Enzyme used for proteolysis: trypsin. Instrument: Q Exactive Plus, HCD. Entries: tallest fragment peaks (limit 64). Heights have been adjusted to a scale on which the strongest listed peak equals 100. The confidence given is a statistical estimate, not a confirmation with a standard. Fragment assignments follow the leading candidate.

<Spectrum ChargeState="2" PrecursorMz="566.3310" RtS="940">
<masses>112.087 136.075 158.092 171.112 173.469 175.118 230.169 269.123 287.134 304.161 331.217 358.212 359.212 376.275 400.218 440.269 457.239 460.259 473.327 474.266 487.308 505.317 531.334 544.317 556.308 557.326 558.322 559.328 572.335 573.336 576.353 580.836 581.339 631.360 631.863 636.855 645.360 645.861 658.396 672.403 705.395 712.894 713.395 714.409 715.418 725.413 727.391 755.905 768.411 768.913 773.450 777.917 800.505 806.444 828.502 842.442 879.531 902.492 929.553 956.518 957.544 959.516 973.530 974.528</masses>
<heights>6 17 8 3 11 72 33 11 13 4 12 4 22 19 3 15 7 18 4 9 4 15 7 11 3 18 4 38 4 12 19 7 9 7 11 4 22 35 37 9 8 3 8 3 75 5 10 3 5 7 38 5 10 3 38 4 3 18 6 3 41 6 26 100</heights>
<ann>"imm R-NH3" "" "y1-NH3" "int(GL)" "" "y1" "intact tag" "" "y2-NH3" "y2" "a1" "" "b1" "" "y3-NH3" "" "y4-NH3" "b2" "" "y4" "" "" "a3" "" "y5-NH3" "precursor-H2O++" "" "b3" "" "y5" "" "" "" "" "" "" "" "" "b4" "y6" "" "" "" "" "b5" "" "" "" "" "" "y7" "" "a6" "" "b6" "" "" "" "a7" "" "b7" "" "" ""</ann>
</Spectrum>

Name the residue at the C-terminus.
It is arginine (R).

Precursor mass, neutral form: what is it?
Multiplying (m/z − 1.00728) by 2 gives a neutral mass of 1130.647 Da.

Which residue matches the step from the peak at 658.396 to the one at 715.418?
The gap equals 57.022 and corresponds to glycine (G), which has a residue mass of 57.021.

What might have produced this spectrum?
[TMT6plex]-ETVVGLER [0.99]

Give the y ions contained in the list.
y1, y2, y4, y5, y6 and y7.

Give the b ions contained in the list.
b1, b2, b3, b4, b5, b6 and b7.

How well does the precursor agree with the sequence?
Compared with the calculated m/z (566.3322), the error amounts to -2.1 ppm.

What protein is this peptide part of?
Putative microtubule binding protein (CTHT_0022150, G0S410, Chaetomium thermophilum), residues 185 to 192.